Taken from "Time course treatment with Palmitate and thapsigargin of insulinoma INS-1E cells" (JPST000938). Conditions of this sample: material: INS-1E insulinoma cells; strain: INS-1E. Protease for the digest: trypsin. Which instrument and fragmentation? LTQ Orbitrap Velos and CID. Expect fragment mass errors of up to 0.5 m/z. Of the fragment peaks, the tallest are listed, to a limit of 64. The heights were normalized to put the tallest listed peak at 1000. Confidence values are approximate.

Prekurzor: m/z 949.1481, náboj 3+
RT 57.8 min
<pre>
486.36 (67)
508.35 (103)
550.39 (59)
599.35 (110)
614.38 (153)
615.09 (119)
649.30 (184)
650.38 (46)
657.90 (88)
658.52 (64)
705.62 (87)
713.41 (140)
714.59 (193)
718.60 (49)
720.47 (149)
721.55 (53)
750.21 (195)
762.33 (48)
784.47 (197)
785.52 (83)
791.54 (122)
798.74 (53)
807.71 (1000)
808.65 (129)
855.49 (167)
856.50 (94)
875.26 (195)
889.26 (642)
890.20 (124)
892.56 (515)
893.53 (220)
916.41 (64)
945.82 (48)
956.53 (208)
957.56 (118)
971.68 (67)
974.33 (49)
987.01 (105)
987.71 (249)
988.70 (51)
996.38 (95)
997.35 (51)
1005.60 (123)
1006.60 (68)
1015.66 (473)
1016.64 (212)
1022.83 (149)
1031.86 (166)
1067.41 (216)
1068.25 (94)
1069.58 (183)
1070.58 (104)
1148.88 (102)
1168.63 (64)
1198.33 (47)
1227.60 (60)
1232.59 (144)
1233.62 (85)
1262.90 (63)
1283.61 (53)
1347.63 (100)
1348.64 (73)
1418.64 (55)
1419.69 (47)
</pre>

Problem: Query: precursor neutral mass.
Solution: It is 2844.422 Da, since (m/z − 1.00728) × 3 gives that value.

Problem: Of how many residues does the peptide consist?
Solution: It contains 22 residues.

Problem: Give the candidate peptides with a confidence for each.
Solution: {"[+304.2054]-ERQPTVPDSLADYITAAYVEM[+15.9949]R": "firm, 99%"}

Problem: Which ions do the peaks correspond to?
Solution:
y4: 550.39
y5: 713.41
y6: 784.47
y7: 855.49
y8: 956.53
y9: 1069.58
y10: 1232.59
y11: 1347.63
y12: 1418.64
b3: 718.60
b6: 1015.66
b6^2: 508.35
b8: 1227.60
b8^2: 614.38
b9^2: 657.90
b10^2: 714.59
b11^2: 750.21
b12^2: 807.71
b13^2: 889.26
b14^2: 945.82
b15^2: 996.38
b16^2: 1031.86
b17^2: 1067.41
b18^2: 1148.88
b20^2: 1262.90
b16-H2O^2: 1022.83
y6 iso1: 785.52
y7 iso1: 856.50
y8 iso1: 957.56
b6 iso1: 1016.64
y9 iso1: 1070.58
y10 iso1: 1233.62
y11 iso1: 1348.64
y12 iso1: 1419.69

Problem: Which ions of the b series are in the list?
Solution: b3, b6, b8, b9, b10, b11, b12, b13, b14, b15, b16, b17, b18 and b20.

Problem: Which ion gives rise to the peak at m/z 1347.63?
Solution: m/z 1347.63 is assigned as y11, that is, the last 11 residues (DYITAAYVEMR), charge 1+.

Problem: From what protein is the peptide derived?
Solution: DNA replication licensing factor MCM7 (Mcm7, A6KSS8, Rattus norvegicus), residues 568 to 589.